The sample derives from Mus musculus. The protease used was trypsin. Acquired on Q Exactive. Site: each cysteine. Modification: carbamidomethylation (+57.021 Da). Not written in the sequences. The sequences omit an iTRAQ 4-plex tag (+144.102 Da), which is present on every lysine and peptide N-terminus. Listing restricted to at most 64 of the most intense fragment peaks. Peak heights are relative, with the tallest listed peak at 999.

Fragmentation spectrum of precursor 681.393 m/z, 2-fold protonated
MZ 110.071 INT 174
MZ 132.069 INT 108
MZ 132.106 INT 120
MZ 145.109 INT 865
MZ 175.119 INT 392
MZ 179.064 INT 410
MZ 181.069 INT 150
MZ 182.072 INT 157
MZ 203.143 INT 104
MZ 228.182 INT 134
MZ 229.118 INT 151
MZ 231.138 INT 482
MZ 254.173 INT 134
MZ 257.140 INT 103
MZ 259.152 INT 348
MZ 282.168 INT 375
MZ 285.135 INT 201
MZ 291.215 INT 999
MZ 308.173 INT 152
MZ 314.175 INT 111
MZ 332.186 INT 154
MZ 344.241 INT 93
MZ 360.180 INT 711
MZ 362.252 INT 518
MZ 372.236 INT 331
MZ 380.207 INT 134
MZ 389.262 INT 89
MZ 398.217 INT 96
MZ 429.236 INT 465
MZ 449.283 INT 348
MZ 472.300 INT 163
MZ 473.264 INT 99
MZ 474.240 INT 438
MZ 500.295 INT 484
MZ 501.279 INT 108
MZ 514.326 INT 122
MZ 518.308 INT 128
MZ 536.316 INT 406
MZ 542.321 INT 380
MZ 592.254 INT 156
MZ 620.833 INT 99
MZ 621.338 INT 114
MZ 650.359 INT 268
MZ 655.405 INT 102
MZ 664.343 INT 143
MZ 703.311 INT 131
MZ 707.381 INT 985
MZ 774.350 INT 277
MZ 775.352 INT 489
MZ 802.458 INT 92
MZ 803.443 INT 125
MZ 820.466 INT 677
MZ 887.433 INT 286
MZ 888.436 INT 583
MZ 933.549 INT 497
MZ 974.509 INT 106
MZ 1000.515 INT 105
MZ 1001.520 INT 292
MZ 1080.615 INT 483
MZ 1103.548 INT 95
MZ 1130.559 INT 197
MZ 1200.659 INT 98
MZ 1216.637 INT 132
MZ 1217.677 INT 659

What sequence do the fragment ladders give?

The precursor m/z of 681.393 at charge 2+ translates to a neutral mass of 1360.771 Da.

y ions: C-terminus first, starting mass water plus a proton (19.018):
y1 291.215: +272.197 = K(+144.10)
y2 362.252: +71.037 = A
y3 449.283: +87.031 = S
y4 536.316: +87.033 = S
y5 650.359: +114.043 = N
y6 707.381: +57.022 = G
y7 820.466: +113.085 = L/I
y8 933.549: +113.083 = L/I
y9 1080.615: +147.066 = F
From the last y ion up to MH+: 281.16 = H with the terminal +144.10

b series, read from the N-terminus, starting from a proton (1.007):
b1 282.168: +281.161 = H with the terminal +144.10
b2 429.236: +147.068 = F
b3 542.321: +113.085 = L/I
b4 655.405: +113.084 = L/I

Sequence matched: HFLLGNSSAK (theoretical mass 1360.771 Da). The masses do not tell L from I, so that choice is not read from the ladders.

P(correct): 99%
Assignments:
291.215: y1
707.381: y6
145.109: cleaved tag
820.466: y7
362.252: y2
933.549: y8
1080.615: y9
429.236: b2
536.316: y4
542.321: b3
282.168: b1
449.283: y3
650.359: y5
110.071: imm H
254.173: a1
518.308: y4-18
803.443: y7-17
514.326: a3
655.405: b4
344.241: y2-18
802.458: y7-18